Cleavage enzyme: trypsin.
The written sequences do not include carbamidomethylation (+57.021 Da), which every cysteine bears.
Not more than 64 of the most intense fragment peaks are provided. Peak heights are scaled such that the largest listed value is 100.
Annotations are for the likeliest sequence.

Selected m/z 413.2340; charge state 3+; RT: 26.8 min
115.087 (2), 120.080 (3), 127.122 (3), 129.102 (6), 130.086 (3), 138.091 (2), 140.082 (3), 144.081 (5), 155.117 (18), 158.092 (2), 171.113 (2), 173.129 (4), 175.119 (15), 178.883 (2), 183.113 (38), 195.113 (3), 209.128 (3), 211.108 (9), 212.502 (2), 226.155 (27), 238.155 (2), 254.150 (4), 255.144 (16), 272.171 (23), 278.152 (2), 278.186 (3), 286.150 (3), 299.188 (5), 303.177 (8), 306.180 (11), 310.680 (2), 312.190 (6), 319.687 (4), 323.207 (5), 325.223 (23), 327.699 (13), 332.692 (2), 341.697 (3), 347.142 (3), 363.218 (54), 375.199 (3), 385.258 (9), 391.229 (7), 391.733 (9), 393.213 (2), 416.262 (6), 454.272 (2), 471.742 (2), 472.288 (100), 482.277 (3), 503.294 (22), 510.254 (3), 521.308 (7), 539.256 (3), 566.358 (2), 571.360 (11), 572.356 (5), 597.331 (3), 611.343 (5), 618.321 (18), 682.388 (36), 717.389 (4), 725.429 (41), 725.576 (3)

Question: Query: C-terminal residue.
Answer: R = arginine.

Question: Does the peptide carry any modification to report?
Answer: Modifications to report: none.

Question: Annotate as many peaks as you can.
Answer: 175.119 is y1, 303.177 is y2, 416.262 is y3, 503.294 is y4, 618.321 is y5, 717.389 is y6, 226.155 is b2, 323.207 is b3, 521.308 is b5, 158.092 is y1-17, 286.150 is y2-17, 209.128 is b2-17, 306.180 is b3-17, 393.213 is internal PPPT, 510.254 is internal PPTVD

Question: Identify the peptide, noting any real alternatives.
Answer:
* KPPPTVDSLQR (firm)